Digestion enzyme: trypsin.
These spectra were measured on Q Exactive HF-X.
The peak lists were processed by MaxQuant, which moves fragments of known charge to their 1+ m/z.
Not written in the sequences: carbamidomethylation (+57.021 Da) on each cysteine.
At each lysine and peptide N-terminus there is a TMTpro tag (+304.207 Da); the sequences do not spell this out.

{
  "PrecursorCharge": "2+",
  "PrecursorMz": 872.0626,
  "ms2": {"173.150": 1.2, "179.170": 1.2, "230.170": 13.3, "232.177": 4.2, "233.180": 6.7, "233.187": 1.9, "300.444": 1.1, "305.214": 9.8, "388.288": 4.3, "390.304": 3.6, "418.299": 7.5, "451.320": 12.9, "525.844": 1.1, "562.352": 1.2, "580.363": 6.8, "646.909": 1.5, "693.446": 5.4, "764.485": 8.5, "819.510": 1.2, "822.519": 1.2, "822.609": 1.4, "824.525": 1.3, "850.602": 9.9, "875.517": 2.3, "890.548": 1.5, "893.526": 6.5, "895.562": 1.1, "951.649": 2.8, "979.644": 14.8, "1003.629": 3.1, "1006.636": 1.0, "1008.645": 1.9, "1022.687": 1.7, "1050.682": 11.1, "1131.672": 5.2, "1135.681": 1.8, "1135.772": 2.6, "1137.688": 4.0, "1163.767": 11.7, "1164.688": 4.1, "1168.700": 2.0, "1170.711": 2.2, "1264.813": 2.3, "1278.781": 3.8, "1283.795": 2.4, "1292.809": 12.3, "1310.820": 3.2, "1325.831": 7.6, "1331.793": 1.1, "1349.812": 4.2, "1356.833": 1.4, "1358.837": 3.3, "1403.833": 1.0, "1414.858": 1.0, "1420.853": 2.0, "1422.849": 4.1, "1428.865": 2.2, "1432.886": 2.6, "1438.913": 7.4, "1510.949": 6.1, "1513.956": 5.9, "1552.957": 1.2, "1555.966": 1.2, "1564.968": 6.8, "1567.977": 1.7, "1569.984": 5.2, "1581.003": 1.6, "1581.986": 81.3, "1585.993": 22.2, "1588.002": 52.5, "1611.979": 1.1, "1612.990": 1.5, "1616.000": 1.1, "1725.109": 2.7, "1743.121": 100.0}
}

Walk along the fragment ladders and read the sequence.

The precursor is at m/z 872.0626, its charge is 2+, and its neutral mass is 1742.111 Da.

y series (read from the C-terminus; start 19.018, water plus a proton):
y1 451.320: +432.302 = K(+304.21)
y2 580.363: +129.043 = E
y3 693.446: +113.083 = L/I
y4 764.485: +71.039 = A
y5 893.526: +129.041 = E
y6 1325.831: +432.305 = K(+304.21)
Remainder from the last y ion to MH+: 417.29 = L/I with the terminal +304.21

Beginning at a proton (1.007), read the b ions from the N-terminus:
b1 418.299: +417.292 = L/I with the terminal +304.21
b2 850.602: +432.303 = K(+304.21)
b3 979.644: +129.042 = E
b4 1050.682: +71.038 = A
b5 1163.767: +113.085 = L/I
b6 1292.809: +129.042 = E
Between the last b ion and the whole peptide (MH+ - H2O): 432.30 = K(+304.21)

Matched peptide: LKEALEK. Calculated mass: 1742.112 Da. Caveat: nothing in these steps tells L from I.

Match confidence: 90%
Next best: IKEAIEK (5%)
Peak labels, assuming the first: whole tag at 305.214, a1 at 390.304, b1 at 418.299, y1 at 451.320, b4^2 at 525.844, y2-18 at 562.352, y2 at 580.363, b6^2 at 646.909, y3 at 693.446, y4 at 764.485, a2 at 822.609, b2 at 850.602, y5-18 at 875.517, y5 at 893.526, a3 at 951.649, b3 at 979.644, a4 at 1022.687, b4 at 1050.682, a5 at 1135.772, b5 at 1163.767, a6 at 1264.813, b6 at 1292.809, y6 at 1325.831, precursor at 1743.121